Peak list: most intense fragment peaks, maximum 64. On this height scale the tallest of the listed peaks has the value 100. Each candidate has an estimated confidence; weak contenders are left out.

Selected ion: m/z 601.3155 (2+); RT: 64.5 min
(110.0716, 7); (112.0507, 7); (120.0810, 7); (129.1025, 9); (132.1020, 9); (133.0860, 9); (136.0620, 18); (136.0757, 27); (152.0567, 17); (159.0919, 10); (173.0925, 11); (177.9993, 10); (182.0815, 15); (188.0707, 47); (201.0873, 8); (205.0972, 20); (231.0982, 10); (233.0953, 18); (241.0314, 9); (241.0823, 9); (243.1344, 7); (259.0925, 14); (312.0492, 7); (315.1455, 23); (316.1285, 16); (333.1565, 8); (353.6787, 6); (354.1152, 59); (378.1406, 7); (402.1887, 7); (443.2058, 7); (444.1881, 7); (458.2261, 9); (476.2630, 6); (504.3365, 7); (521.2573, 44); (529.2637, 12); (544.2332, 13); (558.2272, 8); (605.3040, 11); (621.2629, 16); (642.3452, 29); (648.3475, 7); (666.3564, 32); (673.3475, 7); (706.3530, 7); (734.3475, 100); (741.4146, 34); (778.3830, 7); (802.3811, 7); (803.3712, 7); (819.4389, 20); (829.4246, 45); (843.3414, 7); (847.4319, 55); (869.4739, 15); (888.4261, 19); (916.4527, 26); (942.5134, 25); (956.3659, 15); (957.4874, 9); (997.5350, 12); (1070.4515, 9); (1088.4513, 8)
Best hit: AEEKAIVQQW, probability 0.99
Modifications: none; Calculated mass: 1200.6139 Da; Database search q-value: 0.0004; Organism: Homo sapiens
Peak identities:
205.0972	y1
333.1565	y2
201.0873	b2
458.2261	b4
529.2637	b5
642.3452	b6
741.4146	b7
869.4739	b8
997.5350	b9
315.1455	y2-H2O
316.1285	y2-NH3
443.2058	y3-H2O
444.1881	y3-NH3
173.0925	a2
159.0919	W immonium

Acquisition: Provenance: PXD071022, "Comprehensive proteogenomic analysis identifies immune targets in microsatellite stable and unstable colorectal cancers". This sample is of Homo sapiens origin. The sample: material: primary tumor tissue (rectum); clinical group: rectum adenocarcinoma; extract: HLA class I peptides (W6/32 immunoprecipitation). The samples were not digested with a protease. Instrument = Orbitrap Ascend.